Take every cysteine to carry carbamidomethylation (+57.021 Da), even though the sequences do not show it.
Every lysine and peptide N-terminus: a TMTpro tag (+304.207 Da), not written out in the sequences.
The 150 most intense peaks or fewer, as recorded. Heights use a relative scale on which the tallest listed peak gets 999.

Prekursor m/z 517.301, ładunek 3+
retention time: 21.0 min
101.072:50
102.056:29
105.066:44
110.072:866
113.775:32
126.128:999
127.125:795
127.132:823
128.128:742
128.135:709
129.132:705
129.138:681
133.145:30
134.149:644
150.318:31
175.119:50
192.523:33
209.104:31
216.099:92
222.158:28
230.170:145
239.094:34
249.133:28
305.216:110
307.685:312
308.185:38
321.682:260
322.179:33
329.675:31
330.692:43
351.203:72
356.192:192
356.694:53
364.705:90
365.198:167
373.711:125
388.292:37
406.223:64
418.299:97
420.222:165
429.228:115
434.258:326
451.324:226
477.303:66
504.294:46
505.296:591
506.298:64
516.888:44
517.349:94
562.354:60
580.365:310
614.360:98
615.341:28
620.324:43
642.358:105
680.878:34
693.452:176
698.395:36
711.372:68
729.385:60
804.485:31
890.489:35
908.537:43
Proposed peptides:
* EAHSQIEK: very strong, 99%
Modifications: only the fixed ones | Elemental formula: C55[13C]14H114N14[15N]4O21 | Theoretical neutral mass: 1548.8757 Da | Backbone bonds with an ion: 7 of 7 | Residues whose order the peaks leave open: none
Annotated peaks:
451.324 y1
580.365 y2
693.452 y3
908.537 y5
434.258 b1
505.296 b2
642.358 b3
321.682 b3(2+)
729.385 b4
365.198 b4(2+)
429.228 b5(2+)
562.354 y2-18
804.485 y4-17
711.372 b4-18
356.192 b4-18(2+)
420.222 b5-18(2+)
477.303 a2
614.360 a3
209.104 int. AH
216.099 int. SQ
101.072 Q immonium
102.056 E immonium
110.072 H immonium
305.216 tag ion
126.128 reporter
127.125 reporter
127.132 reporter
128.128 reporter
128.135 reporter
129.132 reporter
129.138 reporter
133.145 reporter
134.149 reporter
356.694 b4-18(2+) isotope
506.298 b2 isotope

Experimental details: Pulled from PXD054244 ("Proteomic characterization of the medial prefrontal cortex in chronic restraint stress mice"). The analysed material came from Mus musculus. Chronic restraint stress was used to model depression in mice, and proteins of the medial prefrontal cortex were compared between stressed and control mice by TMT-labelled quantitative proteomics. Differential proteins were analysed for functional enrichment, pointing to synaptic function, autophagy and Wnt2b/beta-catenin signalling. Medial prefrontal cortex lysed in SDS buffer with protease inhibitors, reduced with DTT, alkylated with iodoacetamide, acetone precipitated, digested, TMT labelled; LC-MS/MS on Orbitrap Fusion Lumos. Recorded for this sample: material: medial prefrontal cortex. Digestion enzyme: trypsin. The instrument used was Orbitrap Fusion Lumos.